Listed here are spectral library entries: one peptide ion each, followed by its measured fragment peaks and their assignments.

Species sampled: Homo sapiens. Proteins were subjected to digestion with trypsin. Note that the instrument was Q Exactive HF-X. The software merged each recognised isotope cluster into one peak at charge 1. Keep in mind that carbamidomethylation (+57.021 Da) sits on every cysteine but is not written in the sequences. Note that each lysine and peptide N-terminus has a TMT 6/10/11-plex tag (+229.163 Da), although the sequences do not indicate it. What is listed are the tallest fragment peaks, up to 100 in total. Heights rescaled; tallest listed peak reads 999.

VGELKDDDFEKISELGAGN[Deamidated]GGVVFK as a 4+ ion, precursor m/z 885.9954
101.071|65
102.055|40 [immonium E]
104.053|36
110.072|206
115.087|33
120.081|666 [immonium F]
136.076|219
155.082|43
155.126|45
156.124|54
158.130|38
158.137|43
165.103|34
173.150|96
175.120|155
175.157|52
176.160|69
186.153|47
188.160|55
197.129|37
215.140|35
226.120|32
230.078|33 [int. GN[Deamidated]G]
230.171|999 [whole tag]
235.120|37
248.182|208
259.091|40
276.135|55
301.245|107 [a1]
312.168|109
313.245|33
329.194|241
329.240|137 [b1]
368.227|42
376.277|440 [y1]
386.262|42 [b2]
442.279|103
461.793|126
515.304|84 [b3]
523.346|494 [y2]
530.294|78
571.322|74
622.415|343 [y3]
693.360|51
700.366|124
721.484|37 [y4]
778.506|58 [y5]
813.449|86
836.534|133
950.557|73 [y7]
964.864|41
1007.578|112 [y8]
1019.634|86
1078.623|41 [y9]
1100.676|226 [b6]
1128.697|229
1135.639|123 [y10]
1156.693|721
1215.704|251 [b7]
1241.782|59
1248.723|47 [y11]
1269.777|370
1330.731|404 [b8]
1382.862|251
1464.798|33 [y13]
1495.945|122
1566.985|47
1606.847|70 [b10]
1669.045|293
1782.083|90
1806.981|72
1921.069|52
1964.105|160 [b11]
2049.192|52 [a12]
2077.192|84 [b12]
2136.136|97
2164.222|99 [b13]
2211.259|53 [y17]
2251.236|36
2265.270|193 [a14]
2293.263|433 [b14]
2325.288|37
2378.356|65 [a15]
2406.351|193 [b15]
2463.370|276 [b16]
2499.412|35
2506.423|47 [a17]
2534.409|156 [b17]
2548.320|37
2552.337|48
2591.434|144 [b18]
2706.455|393 [b19]
2761.497|34
2820.503|213 [b21]
2919.571|66 [b22]
3211.741|39
3365.849|45
3383.850|377
3522.967|97
3539.994|337
ID confidence: strong